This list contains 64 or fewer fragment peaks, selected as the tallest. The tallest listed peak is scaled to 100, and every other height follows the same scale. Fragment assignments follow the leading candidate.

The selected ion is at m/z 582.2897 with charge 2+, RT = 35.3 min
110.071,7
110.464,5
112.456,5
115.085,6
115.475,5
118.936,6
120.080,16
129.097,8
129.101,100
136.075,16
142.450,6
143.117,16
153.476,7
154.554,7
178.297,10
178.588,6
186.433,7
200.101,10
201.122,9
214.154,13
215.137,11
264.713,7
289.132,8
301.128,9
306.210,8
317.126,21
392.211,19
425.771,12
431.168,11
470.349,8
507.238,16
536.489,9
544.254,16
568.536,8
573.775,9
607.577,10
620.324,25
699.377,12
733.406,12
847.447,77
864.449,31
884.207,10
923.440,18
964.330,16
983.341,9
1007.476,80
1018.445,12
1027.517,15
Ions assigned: 392.211 y4, 507.238 y5 +D, 620.324 y6 +I, 733.406 y7 +L, 847.447 y8 +N, 1007.476 y9 +C[Carbamidomethyl], 317.126 b2 +[Carbamidomethyl]-VC[Carbamidomethyl], 431.168 b3 +N, 544.254 b4 +L, 129.101 a1, 289.132 a2, 573.775 precursor-NH3 2+
Proposed sequence: [Carbamidomethyl]-VC[Carbamidomethyl]NLIDSGTK
Chance of being right: 0.85
Mods: carbamidomethylation on the N-terminus and carbamidomethylation on C2; Monoisotopic mass: 1162.5652 Da; Precursor error: -0.3 ppm; Share of listed intensity explained: 51%; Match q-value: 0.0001; From protein: Methylmalonate-semialdehyde/malonate-semialdehyde dehydrogenase [acylating], mitochondrial (ALDH6A1, Q02252); Neutral mass: 1162.565 Da; Order not shown by the fragments: S7-K10

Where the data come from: This one is from Homo sapiens. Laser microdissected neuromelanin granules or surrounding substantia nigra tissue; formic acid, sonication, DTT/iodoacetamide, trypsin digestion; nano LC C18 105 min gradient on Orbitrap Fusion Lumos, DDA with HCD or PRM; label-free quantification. Digest: trypsin. For these measurements the instrument was Orbitrap Fusion Lumos and fragmentation was done by HCD.